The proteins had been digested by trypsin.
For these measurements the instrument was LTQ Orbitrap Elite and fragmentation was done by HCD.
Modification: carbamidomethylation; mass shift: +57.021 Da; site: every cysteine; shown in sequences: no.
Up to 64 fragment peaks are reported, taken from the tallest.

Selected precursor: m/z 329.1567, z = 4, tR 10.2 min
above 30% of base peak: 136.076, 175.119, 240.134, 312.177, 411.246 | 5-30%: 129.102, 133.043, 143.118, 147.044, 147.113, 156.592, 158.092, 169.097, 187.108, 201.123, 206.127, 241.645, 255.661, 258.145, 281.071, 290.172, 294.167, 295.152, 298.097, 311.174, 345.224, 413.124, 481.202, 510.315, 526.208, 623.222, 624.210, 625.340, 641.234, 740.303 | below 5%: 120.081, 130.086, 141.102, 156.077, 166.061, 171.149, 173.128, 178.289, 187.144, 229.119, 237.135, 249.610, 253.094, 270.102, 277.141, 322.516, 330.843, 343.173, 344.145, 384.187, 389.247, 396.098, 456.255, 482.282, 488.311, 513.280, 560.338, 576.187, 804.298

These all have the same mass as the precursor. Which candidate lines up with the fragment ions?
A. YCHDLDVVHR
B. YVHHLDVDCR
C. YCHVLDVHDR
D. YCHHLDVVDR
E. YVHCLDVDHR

Option A. The counts of b and y ions that match are 12 for A, 2 for B, 3 for C, 3 for D and 4 for E.

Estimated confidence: secure, 99%
Fragment ions:
133.04  immonium C(cam)
136.08  immonium Y
156.59  y2++
158.09  y1-NH3
175.12  y1
201.12  int. DL-CO
206.13  y3++
229.12  int. DL
237.14  int. VH
253.09  int. HD
255.66  y4++
270.10  int. CH-CO
294.17  y2-H2O
295.15  y2-NH3
298.10  int. CH
312.18  y2
330.84  y8+++
344.15  int. DLD
384.19  y9+++
411.25  y3
413.12  int. CHD
481.20  int. HDLD
510.32  y4
526.21  int. CHDL
576.19  b4
625.34  y5
804.30  b6